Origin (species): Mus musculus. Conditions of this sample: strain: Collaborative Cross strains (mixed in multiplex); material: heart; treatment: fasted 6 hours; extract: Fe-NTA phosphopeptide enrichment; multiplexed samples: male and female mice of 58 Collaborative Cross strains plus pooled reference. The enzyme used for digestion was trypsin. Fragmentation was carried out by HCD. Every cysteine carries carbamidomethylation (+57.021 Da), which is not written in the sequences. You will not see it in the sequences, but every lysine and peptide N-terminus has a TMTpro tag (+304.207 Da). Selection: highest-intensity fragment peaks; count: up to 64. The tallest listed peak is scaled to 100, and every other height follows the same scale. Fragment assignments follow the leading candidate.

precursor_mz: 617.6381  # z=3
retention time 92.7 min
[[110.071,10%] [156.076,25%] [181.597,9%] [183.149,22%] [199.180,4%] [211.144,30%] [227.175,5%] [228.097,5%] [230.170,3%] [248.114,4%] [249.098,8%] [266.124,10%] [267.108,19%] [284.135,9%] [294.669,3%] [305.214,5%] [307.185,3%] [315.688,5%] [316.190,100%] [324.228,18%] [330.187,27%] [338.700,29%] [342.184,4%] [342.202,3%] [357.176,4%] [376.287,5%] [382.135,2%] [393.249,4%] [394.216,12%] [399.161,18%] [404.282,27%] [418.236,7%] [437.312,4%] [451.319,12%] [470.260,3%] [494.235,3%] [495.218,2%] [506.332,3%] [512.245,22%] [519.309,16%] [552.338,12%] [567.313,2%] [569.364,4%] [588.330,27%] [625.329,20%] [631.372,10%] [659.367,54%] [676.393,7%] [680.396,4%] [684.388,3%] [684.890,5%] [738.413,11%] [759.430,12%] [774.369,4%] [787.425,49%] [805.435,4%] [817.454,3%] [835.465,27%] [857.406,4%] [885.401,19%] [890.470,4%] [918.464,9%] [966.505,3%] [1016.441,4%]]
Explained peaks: 156.076 = y1+ +H, 284.135 = y2+ +Q, 399.161 = y3+ +D, 512.245 = y4+ +L, 625.329 = y5+ +I, 738.413 = y6+ +L, 835.465 = y7+ +P, 418.236 = y7++, 966.505 = y8+ +M, 404.282 = b1+ +V, 519.309 = b2+ +D, 885.401 = b5+ +S(+79.97)AQ, 1016.441 = b6+ +M, 266.124 = y2-H2O+, 267.108 = y2-NH3+, 382.135 = y3-NH3+, 494.235 = y4-H2O+, 495.218 = y4-NH3+, 248.114 = y4-NH3++, 817.454 = y7-H2O+, 588.330 = b3-H3PO4+, 659.367 = b4-H3PO4+, 787.425 = b5-H3PO4+, 918.464 = b6-H3PO4+, 376.287 = a1+, 857.406 = a5+, 183.149 = PL-CO internal, 199.180 = LI-CO internal, 211.144 = PL internal, 227.175 = LI internal, 324.228 = PLI internal, 342.184 = MPL internal, 342.202 = ILD internal, 357.176 = LDQ internal, 437.312 = PLIL internal, 470.260 = ILDQ internal, 552.338 = PLILD internal, 680.396 = PLILDQ internal, 110.071 = H immonium, 305.214 = intact tag
Peptide candidates: {"VDS(+79.97)AQMPLILDQH": "99%"}
Formula: C71[13C]7H129N18[15N]2O27PS
Theoretical neutral mass: 1849.8970 Da
Error: -2.4 ppm
Backbone bonds with an ion: 10 of 12